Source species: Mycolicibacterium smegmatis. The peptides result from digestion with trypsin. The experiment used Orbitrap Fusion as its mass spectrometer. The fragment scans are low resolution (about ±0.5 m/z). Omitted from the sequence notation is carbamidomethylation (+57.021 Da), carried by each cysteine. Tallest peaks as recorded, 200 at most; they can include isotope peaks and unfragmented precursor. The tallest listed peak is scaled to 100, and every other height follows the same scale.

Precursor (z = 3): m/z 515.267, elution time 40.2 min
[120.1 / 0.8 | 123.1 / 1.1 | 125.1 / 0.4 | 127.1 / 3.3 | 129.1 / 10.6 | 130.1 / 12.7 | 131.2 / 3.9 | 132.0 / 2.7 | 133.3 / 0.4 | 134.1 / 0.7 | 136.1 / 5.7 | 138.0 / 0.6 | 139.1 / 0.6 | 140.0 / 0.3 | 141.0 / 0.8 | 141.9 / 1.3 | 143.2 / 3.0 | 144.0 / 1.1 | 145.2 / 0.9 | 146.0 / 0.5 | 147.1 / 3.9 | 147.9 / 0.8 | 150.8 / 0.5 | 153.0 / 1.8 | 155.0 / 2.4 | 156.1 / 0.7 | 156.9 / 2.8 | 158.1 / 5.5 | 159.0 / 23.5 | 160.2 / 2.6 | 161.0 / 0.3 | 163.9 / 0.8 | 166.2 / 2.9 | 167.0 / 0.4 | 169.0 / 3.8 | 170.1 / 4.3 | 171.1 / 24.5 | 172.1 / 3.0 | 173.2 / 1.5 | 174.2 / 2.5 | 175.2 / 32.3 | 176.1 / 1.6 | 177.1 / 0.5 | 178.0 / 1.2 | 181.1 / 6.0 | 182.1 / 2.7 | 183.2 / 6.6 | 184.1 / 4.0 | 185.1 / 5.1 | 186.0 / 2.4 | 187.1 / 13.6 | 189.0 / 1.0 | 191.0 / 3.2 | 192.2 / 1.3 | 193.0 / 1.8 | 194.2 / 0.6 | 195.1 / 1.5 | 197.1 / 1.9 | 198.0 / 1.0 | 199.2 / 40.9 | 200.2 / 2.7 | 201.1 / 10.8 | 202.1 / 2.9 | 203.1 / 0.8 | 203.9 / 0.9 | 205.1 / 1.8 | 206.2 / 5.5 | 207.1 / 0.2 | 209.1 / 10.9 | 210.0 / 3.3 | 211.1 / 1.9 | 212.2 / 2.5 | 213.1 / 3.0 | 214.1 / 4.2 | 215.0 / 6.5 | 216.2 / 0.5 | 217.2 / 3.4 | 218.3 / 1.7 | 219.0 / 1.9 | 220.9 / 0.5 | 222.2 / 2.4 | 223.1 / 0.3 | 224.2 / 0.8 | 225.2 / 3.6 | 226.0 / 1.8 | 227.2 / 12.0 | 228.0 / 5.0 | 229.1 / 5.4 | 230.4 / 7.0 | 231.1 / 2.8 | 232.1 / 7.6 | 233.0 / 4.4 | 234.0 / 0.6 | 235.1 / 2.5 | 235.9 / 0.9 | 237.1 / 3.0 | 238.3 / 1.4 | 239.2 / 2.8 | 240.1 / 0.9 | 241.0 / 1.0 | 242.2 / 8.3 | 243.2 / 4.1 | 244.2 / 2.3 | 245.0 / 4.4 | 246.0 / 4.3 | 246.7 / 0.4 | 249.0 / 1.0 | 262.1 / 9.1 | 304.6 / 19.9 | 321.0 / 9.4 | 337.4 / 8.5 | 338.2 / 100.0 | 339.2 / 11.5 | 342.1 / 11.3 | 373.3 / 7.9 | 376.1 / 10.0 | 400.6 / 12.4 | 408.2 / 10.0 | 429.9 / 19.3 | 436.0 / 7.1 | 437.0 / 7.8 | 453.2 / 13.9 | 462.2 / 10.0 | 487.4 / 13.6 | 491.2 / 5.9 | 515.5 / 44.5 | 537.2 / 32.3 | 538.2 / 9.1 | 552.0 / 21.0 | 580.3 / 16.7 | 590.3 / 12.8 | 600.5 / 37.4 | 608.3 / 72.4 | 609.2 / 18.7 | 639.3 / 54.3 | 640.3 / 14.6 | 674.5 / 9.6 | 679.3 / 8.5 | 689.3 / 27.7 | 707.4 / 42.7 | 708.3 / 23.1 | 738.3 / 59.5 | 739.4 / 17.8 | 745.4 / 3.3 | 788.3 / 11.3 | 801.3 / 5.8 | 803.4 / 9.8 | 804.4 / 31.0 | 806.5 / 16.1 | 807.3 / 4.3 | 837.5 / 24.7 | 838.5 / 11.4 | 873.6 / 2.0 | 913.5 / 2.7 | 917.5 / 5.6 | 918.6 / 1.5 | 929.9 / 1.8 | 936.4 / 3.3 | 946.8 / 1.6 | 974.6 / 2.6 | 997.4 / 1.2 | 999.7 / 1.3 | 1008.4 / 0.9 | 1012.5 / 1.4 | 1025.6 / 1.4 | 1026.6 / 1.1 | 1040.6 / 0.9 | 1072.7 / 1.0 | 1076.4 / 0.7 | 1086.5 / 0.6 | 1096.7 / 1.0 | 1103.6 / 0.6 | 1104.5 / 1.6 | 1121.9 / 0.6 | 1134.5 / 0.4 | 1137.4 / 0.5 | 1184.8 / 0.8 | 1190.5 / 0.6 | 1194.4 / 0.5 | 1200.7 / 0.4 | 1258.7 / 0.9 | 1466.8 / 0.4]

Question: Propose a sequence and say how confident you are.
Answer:
1) HAAGAEAVVVSVDYR, 99%

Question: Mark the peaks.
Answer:
175.2: y1 +R
338.2: y2 +Y
453.2: y3 +D
227.2: y3²⁺
639.3: y5 +SV
738.3: y6 +V
837.5: y7 +V
209.1: b2 +HA
169.0: b4²⁺ +AG
408.2: b5 +A
537.2: b6 +E
608.3: b7 +A
304.6: b7²⁺
707.4: b8 +V
806.5: b9 +V
158.1: y1-NH3
262.1: b3-H2O
590.3: b7-H2O
974.6: b11-H2O
181.1: a2
136.1: imm Y
538.2: b6 13C
609.2: b7 13C
640.3: y5 13C
708.3: b8 13C
739.4: y6 13C
807.3: b9 13C
838.5: y7 13C

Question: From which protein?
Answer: Lipase LipH (MSMEI_2983, I7G175), residues 105 to 119; the same sequence is also encoded elsewhere (other genes: 1).

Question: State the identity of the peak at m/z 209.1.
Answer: The ion b2 accounts for m/z 209.1: the first 2 residues (HA), charge 1+.

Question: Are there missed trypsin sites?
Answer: There are none.

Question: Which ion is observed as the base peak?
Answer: At m/z 338.2: y2, corresponding to the last 2 residues (YR), charge 1+.